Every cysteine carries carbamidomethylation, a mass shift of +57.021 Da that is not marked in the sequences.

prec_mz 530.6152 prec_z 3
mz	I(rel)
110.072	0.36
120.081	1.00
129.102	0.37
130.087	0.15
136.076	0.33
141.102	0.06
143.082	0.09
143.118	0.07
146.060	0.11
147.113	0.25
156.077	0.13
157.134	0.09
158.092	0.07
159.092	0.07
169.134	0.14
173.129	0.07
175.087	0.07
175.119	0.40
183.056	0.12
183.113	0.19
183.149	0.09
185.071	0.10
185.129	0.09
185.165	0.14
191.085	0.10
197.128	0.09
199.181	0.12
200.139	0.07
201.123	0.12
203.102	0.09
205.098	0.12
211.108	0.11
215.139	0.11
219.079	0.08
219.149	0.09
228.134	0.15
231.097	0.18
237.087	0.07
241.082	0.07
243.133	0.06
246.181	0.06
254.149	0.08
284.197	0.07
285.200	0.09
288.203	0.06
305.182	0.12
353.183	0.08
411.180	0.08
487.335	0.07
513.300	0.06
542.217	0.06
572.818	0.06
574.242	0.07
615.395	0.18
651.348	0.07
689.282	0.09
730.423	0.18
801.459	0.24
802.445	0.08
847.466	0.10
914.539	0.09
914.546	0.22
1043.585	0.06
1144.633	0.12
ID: LNSMTELADQALKR (very high)
Modified residues: none
Formula: C66H116N20O23S
Precursor error: -0.3 ppm
Explained intensity: 21%
Backbone bonds with an ion: 9 of 13
Precursor neutral mass: 1588.824 Da
Order not shown by the fragments: L1-N2, S3-M4, A11-K13
Annotation:
158.092 → y1-NH3
175.119 → y1
200.139 → a2
211.108 → b2-NH3
228.134 → b2
487.335 → y4
572.818 → y10++
615.395 → y5
730.423 → y6
801.459 → y7
914.539 → y8
1043.585 → y9
1144.633 → y10

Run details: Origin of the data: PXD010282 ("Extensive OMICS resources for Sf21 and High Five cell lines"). The study covers Spodoptera frugiperda and Trichoplusia ni. Recorded for this sample: strain: Sf21; material: cells; extract: tryptic peptides, high pH reversed-phase prefractionated; method: MaxQuant Andromeda peak list, HCD FTMS. Digestion enzyme: trypsin. Fragment m/z values are singly charged equivalents where a charge could be assigned, and as recorded otherwise.